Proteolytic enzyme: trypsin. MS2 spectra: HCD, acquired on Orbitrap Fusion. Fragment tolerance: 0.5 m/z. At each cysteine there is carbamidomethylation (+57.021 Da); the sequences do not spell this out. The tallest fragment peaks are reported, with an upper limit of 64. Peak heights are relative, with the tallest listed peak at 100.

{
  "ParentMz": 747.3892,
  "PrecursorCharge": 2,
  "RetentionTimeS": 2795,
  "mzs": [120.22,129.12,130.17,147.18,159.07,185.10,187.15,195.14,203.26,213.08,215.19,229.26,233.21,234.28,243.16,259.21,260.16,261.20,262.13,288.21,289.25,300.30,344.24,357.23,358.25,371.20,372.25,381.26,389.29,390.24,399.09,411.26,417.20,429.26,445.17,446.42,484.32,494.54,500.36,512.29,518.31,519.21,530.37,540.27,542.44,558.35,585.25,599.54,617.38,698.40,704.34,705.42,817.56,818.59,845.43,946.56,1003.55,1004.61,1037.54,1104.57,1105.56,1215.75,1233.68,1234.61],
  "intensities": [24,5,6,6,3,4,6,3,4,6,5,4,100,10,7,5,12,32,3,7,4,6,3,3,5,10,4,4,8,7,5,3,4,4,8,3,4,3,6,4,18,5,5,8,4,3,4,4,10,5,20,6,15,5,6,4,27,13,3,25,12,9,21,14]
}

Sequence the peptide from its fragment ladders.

Precursor: m/z 747.3892; charge: 2+; neutral mass: 1492.764 Da.

y ladder from the C-terminus, baseline water + proton = 19.018:
y1 147.18: +128.16 = K/Q
y2 260.16: +112.98 = L/I
y3 389.29: +129.13 = E
y4 518.31: +129.02 = E
y5 617.38: +99.07 = V
y6 704.34: +86.96 = S
y7 817.56: +113.22 = L/I
y8 946.56: +129.00 = E
y9 1003.55: +56.99 = G
y10 1104.57: +101.02 = T
y11 1233.68: +129.11 = E
From: last y ion; to: whole peptide (MH+); difference: 260.09 = a gap that may be E + M, or F + L/I, or L/I + M(+15.99), or P + Y (this step gives no order)

b ladder, read from the N-terminal end, beginning with a proton (1.007):
b2 261.20: +260.19 = a gap that may be E + M, or F + L/I, or L/I + M(+15.99), or P + Y (this step gives no order)
b3 390.24: +129.04 = E

From these steps alone: [260.19 Da]ETGELSVEEL(K/Q). Leu and Ile weigh the same, so both are written L.

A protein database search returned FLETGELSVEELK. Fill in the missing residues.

Gap 260.19 -> FL (260.152)
Its calculated mass is 1492.766 Da, and the precursor gives 1492.764.

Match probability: 99%
Peak annotations:
| m/z | ion |
|---|---|
| 129.12 | y(1)-H2O |
| 130.17 | y(1)-NH3 |
| 147.18 | y(1) |
| 233.21 | a(2) |
| 260.16 | y(2) |
| 261.20 | b(2) |
| 371.20 | y(3)-H2O |
| 389.29 | y(3) |
| 390.24 | b(3) |
| 500.36 | y(4)-H2O |
| 518.31 | y(4) |
| 519.21 | y(4)+i |
| 530.37 | b(5)-H2O |
| 617.38 | y(5) |
| 704.34 | y(6) |
| 705.42 | y(6)+i |
| 817.56 | y(7) |
| 818.59 | y(7)+i |
| 946.56 | y(8) |
| 1003.55 | y(9) |
| 1004.61 | y(9)+i |
| 1104.57 | y(10) |
| 1233.68 | y(11) |